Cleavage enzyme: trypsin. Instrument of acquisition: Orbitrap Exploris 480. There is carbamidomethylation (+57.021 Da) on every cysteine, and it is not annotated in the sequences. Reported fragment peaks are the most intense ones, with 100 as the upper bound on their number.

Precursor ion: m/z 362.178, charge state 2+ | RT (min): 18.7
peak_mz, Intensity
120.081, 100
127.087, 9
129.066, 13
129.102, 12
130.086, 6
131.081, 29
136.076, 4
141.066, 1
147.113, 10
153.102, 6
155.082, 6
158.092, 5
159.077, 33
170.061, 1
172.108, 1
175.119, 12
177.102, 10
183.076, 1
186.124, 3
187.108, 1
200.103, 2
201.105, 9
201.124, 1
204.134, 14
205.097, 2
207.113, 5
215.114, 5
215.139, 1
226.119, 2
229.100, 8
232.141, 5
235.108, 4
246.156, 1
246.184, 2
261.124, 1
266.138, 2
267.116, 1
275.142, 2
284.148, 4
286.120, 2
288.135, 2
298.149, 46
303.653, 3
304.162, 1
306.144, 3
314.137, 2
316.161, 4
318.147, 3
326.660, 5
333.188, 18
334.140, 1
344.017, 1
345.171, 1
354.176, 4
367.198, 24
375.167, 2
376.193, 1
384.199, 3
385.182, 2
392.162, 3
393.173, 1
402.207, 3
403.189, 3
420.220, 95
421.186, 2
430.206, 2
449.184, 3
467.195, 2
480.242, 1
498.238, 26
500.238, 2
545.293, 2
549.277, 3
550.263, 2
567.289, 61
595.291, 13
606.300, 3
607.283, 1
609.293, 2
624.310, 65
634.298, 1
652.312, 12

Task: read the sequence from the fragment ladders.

The precursor is at m/z 362.178, its charge is 2+, and its neutral mass is 722.341 Da.

The y series is read from the C-terminus and starts from water plus a proton (19.018):
y1 147.113: +128.095 = K
y2 204.134: +57.021 = G
y3 367.198: +163.064 = Y
y4 498.238: +131.040 = M
y5 595.291: +97.053 = P
y6 652.312: +57.021 = G
Subtract the last y ion from the whole peptide (MH+): 71.04 = A

With a proton (1.007) as the starting point, the b ladder from the N-terminus reads:
b? 129.066: +128.059 = a gap, perhaps Q, or A + G
b? 226.119: +97.053 = P

The spectrum is assigned to AGPMYGK, calculated mass 722.342 Da.

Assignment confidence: 0.99
Assigned peaks:
129.066: b2
129.102: y1-H2O
130.086: y1-NH3
136.076: imm(Y)
147.113: y1
186.124: y2-H2O
187.108: y2-NH3
204.134: y2
226.119: b3
286.120: int. GPM
298.149: y5++
318.147: y6-NH3++
326.660: y6++
367.198: y3
392.162: int. PMY
449.184: int. GPMY
498.238: y4
595.291: y5
652.312: y6